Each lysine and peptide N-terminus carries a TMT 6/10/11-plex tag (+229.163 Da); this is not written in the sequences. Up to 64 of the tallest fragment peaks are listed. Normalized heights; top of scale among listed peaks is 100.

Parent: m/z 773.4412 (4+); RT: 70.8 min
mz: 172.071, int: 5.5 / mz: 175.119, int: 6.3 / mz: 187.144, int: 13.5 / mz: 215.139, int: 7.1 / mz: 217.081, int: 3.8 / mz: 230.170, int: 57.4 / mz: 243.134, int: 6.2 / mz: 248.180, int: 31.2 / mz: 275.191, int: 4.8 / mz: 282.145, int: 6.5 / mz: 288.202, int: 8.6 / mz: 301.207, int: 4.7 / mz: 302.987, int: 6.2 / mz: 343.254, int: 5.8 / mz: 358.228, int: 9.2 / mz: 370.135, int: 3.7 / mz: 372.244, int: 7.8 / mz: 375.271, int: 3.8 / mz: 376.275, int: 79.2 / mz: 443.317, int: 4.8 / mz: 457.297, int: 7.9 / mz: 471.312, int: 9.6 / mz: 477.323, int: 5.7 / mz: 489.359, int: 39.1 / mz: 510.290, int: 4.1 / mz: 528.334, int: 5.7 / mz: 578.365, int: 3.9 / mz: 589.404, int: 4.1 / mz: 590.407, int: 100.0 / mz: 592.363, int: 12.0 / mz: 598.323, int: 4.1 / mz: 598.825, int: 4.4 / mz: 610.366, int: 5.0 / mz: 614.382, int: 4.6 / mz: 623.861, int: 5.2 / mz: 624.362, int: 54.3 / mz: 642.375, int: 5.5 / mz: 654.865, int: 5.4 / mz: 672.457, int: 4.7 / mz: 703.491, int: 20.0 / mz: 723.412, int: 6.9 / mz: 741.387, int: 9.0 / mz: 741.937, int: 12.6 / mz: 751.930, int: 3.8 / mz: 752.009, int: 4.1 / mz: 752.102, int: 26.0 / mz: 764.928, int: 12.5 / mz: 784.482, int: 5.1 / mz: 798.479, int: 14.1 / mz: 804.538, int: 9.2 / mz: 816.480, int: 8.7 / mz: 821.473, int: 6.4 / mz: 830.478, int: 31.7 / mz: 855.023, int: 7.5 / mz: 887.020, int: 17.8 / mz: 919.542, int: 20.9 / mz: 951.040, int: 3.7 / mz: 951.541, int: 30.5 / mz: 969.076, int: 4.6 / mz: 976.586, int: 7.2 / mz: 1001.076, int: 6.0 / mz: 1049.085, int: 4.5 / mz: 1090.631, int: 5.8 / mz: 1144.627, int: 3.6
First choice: QVANM[Oxidation]TKPTTIIEVNGDTITIK, probability 99%
Mods: oxidation on M5
Molecular formula: C127[13C]12H239N30[15N]3O42S
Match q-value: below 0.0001
Species: Equus caballus
Neutral mass: 3089.736 Da
Stretches of unproven order: M5-K7, P8-T9, T10-I11, G16-D17
Fragment assignments:
mz: 172.071, int: 5.5 <int(NG)> / mz: 175.119, int: 6.3 <unassigned> / mz: 187.144, int: 13.5 <int(TI-CO)> / mz: 215.139, int: 7.1 <int(TI)> / mz: 217.081, int: 3.8 <int(DT)> / mz: 230.170, int: 57.4 <cleaved tag> / mz: 243.134, int: 6.2 <int(IE)> / mz: 248.180, int: 31.2 <unassigned> / mz: 275.191, int: 4.8 <unassigned> / mz: 282.145, int: 6.5 <unassigned> / mz: 288.202, int: 8.6 <unassigned> / mz: 301.207, int: 4.7 <unassigned> / mz: 302.987, int: 6.2 <unassigned> / mz: 343.254, int: 5.8 <unassigned> / mz: 358.228, int: 9.2 <b1> / mz: 370.135, int: 3.7 <unassigned> / mz: 372.244, int: 7.8 <unassigned> / mz: 375.271, int: 3.8 <unassigned> / mz: 376.275, int: 79.2 <y1> / mz: 443.317, int: 4.8 <unassigned> / mz: 457.297, int: 7.9 <b2> / mz: 471.312, int: 9.6 <unassigned> / mz: 477.323, int: 5.7 <unassigned> / mz: 489.359, int: 39.1 <y2> / mz: 510.290, int: 4.1 <unassigned> / mz: 528.334, int: 5.7 <b3> / mz: 578.365, int: 3.9 <unassigned> / mz: 589.404, int: 4.1 <unassigned> / mz: 590.407, int: 100.0 <y3> / mz: 592.363, int: 12.0 <unassigned> / mz: 598.323, int: 4.1 <unassigned> / mz: 598.825, int: 4.4 <unassigned> / mz: 610.366, int: 5.0 <unassigned> / mz: 614.382, int: 4.6 <a4> / mz: 623.861, int: 5.2 <unassigned> / mz: 624.362, int: 54.3 <b7^2> / mz: 642.375, int: 5.5 <b4> / mz: 654.865, int: 5.4 <unassigned> / mz: 672.457, int: 4.7 <unassigned> / mz: 703.491, int: 20.0 <y4> / mz: 723.412, int: 6.9 <b9^2> / mz: 741.387, int: 9.0 <unassigned> / mz: 741.937, int: 12.6 <unassigned> / mz: 751.930, int: 3.8 <unassigned> / mz: 752.009, int: 4.1 <unassigned> / mz: 752.102, int: 26.0 <unassigned> / mz: 764.928, int: 12.5 <b10-H2O^2> / mz: 784.482, int: 5.1 <unassigned> / mz: 798.479, int: 14.1 <unassigned> / mz: 804.538, int: 9.2 <y5> / mz: 816.480, int: 8.7 <unassigned> / mz: 821.473, int: 6.4 <b11-H2O^2> / mz: 830.478, int: 31.7 <b11^2> / mz: 855.023, int: 7.5 <unassigned> / mz: 887.020, int: 17.8 <b12^2> / mz: 919.542, int: 20.9 <unassigned> / mz: 951.040, int: 3.7 <unassigned> / mz: 951.541, int: 30.5 <b13^2> / mz: 969.076, int: 4.6 <unassigned> / mz: 976.586, int: 7.2 <y7> / mz: 1001.076, int: 6.0 <b14^2> / mz: 1049.085, int: 4.5 <b15-H2O^2> / mz: 1090.631, int: 5.8 <y8> / mz: 1144.627, int: 3.6 <unassigned>

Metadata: Taxon: Equus caballus. Conditions of this sample: strain: Warmblood; material: gluteus medius muscle; mixed groups: myofibrillar myopathy and control horses in one TMT10 set; extract: RIPA buffer protein extract, tryptic peptides. Proteins were cut into peptides with trypsin. The mass spectrometer was Q Exactive HF.